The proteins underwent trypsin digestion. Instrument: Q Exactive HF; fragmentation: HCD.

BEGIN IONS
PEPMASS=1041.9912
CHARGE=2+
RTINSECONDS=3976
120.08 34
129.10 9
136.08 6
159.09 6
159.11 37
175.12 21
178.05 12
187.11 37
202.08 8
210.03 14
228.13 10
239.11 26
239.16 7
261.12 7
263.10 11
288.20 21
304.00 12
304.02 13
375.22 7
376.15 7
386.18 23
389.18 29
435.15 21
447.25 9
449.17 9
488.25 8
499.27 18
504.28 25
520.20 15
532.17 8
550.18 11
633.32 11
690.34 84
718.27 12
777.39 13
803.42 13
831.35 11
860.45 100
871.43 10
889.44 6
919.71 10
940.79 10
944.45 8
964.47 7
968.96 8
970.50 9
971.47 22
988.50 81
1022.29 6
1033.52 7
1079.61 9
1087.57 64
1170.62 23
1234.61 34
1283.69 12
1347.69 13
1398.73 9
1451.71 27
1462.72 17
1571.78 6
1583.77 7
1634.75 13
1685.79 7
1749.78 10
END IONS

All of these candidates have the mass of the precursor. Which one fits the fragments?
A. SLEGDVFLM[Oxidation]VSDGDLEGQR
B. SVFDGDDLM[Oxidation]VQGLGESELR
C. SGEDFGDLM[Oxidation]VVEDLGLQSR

B, SVFDGDDLM[Oxidation]VQGLGESELR.

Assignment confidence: very high, 99%
Explained peaks:
m/z 120.08: immonium F
m/z 159.11: a2
m/z 175.12: y1
m/z 187.11: b2
m/z 228.13: internal-VQ
m/z 261.12: internal-LM[Oxidation]
m/z 263.10: internal-FD
m/z 288.20: y2
m/z 376.15: internal-DLM[Oxidation]
m/z 435.15: internal-FDGD
m/z 488.25: internal-LM[Oxidation]VQ
m/z 504.28: y4
m/z 633.32: y5
m/z 690.34: y6
m/z 718.27: b7-H2O
m/z 803.42: y7
m/z 831.35: b8-H2O
m/z 860.45: y8
m/z 970.50: y9-H2O
m/z 971.47: y9-NH3
m/z 988.50: y9
m/z 1087.57: y10
m/z 1170.62: y11-CH4SO
m/z 1234.61: y11
m/z 1283.69: y12-CH4SO
m/z 1347.69: y12
m/z 1398.73: y13-CH4SO
m/z 1462.72: y13
m/z 1685.79: y16-CH4SO
m/z 1749.78: y16